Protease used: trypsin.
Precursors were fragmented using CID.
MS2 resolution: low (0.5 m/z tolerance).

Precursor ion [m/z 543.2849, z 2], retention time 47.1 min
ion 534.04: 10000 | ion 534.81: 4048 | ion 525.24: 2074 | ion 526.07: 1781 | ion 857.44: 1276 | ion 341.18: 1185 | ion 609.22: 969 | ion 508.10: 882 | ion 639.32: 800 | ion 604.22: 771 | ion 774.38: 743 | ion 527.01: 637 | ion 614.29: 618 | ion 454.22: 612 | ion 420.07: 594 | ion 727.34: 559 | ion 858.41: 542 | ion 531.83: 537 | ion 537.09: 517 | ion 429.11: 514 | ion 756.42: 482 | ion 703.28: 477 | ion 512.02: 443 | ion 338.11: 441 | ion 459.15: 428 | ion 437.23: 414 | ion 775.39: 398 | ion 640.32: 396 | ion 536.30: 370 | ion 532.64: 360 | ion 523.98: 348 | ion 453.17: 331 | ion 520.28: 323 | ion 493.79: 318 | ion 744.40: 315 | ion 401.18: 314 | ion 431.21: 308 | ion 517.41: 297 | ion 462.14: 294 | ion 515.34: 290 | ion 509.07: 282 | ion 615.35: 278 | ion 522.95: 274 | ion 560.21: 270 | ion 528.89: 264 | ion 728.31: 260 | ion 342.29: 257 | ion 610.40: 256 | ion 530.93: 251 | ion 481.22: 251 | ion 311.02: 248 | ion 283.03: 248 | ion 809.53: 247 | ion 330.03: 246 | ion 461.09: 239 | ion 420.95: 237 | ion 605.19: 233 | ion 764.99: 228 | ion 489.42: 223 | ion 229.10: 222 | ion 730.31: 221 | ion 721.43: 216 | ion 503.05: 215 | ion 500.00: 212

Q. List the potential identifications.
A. LDTFTAVYR
Assignment confidence: near certain

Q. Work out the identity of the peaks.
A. prec-H2O(2+) = 534.04; y7 = 857.44; y5 = 609.22; y4 = 508.10; y7 isotope = 858.41; y6 = 756.42; y2 = 338.11; b4-H2O = 459.15; y3 = 437.23; y4 isotope = 509.07; b5-H2O = 560.21; y5 isotope = 610.40; b3 = 330.03; b2 = 229.10; b7-H2O = 730.31